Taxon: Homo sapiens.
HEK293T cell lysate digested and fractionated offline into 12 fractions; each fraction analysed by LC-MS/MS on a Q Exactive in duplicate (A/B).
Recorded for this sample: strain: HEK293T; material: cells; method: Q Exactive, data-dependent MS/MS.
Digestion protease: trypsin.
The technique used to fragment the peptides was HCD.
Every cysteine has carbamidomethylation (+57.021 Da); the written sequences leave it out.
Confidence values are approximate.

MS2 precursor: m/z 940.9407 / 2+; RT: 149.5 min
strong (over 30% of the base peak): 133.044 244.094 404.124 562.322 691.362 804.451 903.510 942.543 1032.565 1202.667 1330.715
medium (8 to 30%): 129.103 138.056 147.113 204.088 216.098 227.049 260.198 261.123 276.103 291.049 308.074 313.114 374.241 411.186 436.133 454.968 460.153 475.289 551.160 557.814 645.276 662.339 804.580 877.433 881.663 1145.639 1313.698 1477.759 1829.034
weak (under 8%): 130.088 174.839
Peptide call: NECM[+15.9949]QGLEVIESTNLK
ID confidence: 99%
Mods: oxidation on M4
Formula: C76H129N21O30S2
Precursor mass error: +0.7 ppm
Matched intensity: 76%
Species: Homo sapiens
Measured neutral mass: 1879.867 Da
Order not shown by the fragments: N1-E2
Annotation: y1-18 129.103, y1-17 130.088, Imm-C(cam) 133.044, y1 147.113, a2 216.098, b2 244.094, y2 260.198, int. M[+15.9949]Q 276.103, int. CM[+15.9949] 308.074, y3 374.241, b3 404.124, int. CM[+15.9949]Q 436.133, y4 475.289, b4 551.160, y5 562.322, y6 691.362, y7 804.451, y8 903.510, y9 1032.565, y10 1145.639, y11 1202.667, y12-17 1313.698, y12 1330.715, y13 1477.759